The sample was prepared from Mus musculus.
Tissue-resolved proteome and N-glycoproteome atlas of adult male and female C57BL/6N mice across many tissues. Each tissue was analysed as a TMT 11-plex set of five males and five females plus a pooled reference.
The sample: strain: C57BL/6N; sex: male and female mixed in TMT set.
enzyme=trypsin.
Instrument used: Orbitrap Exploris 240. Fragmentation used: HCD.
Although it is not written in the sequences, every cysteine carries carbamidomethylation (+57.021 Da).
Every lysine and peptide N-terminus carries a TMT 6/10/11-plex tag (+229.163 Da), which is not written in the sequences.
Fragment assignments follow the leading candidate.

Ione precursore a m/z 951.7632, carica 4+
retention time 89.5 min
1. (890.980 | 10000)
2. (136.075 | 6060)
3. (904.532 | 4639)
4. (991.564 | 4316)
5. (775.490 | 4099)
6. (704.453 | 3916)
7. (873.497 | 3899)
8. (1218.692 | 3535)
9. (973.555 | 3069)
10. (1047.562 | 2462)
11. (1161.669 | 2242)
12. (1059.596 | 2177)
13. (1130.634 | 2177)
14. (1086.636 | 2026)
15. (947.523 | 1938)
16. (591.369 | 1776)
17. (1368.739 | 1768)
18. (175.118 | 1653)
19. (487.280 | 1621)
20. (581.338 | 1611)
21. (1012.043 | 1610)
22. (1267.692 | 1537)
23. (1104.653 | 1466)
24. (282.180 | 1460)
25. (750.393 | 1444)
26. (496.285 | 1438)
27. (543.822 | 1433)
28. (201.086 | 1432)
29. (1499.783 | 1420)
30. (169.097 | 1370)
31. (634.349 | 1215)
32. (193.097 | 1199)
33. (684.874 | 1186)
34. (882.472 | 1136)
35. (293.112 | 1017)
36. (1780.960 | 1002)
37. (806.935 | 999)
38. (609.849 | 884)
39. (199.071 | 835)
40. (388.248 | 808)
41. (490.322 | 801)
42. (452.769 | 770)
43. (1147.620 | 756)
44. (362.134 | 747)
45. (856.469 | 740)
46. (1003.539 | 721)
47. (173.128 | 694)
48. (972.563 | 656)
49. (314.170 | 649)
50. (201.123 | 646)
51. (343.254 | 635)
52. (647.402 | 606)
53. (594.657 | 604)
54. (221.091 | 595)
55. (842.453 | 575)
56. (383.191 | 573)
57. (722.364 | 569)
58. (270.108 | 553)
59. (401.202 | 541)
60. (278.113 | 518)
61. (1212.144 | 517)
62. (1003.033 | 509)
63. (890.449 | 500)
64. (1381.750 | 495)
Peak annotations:
y14(2+): 890.98
immonium Y: 136.08
b6: 904.53
b7: 991.56
b5: 775.49
b4: 704.45
y5: 873.50
b10: 1218.69
b7-H2O: 973.56
y17(2+): 1047.56
b9: 1161.67
y7: 1059.60
y8: 1130.63
b8-H2O: 1086.64
y15(2+): 947.52
b3: 591.37
y10: 1368.74
y1: 175.12
y16(2+): 1012.04
y9: 1267.69
b8: 1104.65
internal-LPA: 282.18
y11(2+): 750.39
internal-AE: 201.09
y11: 1499.78
internal-PA: 169.10
y9(2+): 634.35
internal-GY-CO: 193.10
y10(2+): 684.87
y14-NH3(2+): 882.47
internal-YE: 293.11
y14: 1780.96
y12(2+): 806.94
b2: 490.32
y19(2+): 1147.62
y5-NH3: 856.47
y16-NH3(2+): 1003.54
internal-SL-CO: 173.13
y6: 972.56
internal-LAE: 314.17
internal-SL: 201.12
b1: 343.25
y3: 647.40
internal-GY: 221.09
y13(2+): 842.45
internal-LAES: 401.20
internal-GGY: 278.11
y20(2+): 1212.14
y16-H2O(2+): 1003.03
b11: 1381.75
ID: LFTLAESLGGYESLAELPAIMTHASVPEKDR, probability 99%
Modified residues: only the fixed ones; Molecular formula: C165[13C]8H277N39[15N]2O52S; Theoretical neutral mass: 3803.0221 Da; Share of listed intensity explained: 88%; Bond coverage: 27 of 30; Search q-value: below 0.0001; From protein: Cystathionine gamma-lyase (Cth, Q8VCN5); Location: 333-363; Neutral mass: 3803.024 Da; Order not fixed by the main ion series: S13-L14, P27-E28, K29-D30